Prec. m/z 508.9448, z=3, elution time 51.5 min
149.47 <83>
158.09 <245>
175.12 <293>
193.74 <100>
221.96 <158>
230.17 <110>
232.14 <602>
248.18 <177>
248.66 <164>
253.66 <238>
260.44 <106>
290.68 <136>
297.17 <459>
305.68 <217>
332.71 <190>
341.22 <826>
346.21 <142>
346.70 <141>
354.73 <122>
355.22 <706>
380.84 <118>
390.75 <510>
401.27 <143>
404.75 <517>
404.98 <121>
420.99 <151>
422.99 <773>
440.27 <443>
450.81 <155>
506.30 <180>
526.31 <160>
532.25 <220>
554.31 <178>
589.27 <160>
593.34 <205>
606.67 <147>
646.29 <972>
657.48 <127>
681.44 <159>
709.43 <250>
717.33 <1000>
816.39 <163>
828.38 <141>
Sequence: [+229.1629]-RHSVVAGGGGGEGR - 0.99
Modifications: a TMT 6/10/11-plex tag on the N-terminus
Monoisotopic mass: 1523.8120 Da
Error: +0.4 ppm
Species: Homo sapiens
Peaks accounted for: 717.33 is y(9), 646.29 is y(8), 355.22 is b(4)(2+), 232.14 is y(2), 404.75 is b(5)(2+), 297.17 is b(3)-17(2+), 440.27 is b(6)(2+), 175.12 is y(1), 709.43 is b(4), 158.09 is y(1)-17, 253.66 is b(2)-17(2+), 532.25 is y(6), 305.68 is b(3)(2+), 593.34 is b(3)-17, 506.30 is b(2)-17, 554.31 is b(10)(2+), 816.39 is y(10), 589.27 is y(7), 681.44 is a(4), 346.21 is b(4)-18(2+), 346.70 is b(4)-17(2+), 230.17 is cleaved tag

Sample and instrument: Source organism: Homo sapiens. Recorded for this sample: material: lung tissue; clinical group: never-smoker lung adenocarcinoma without EGFR or ALK alteration; extract: tryptic peptides, high-pH reversed-phase fraction, global proteome; fraction: 1. The proteins had been digested by trypsin. Recorded with HCD fragmentation (instrument: Q Exactive).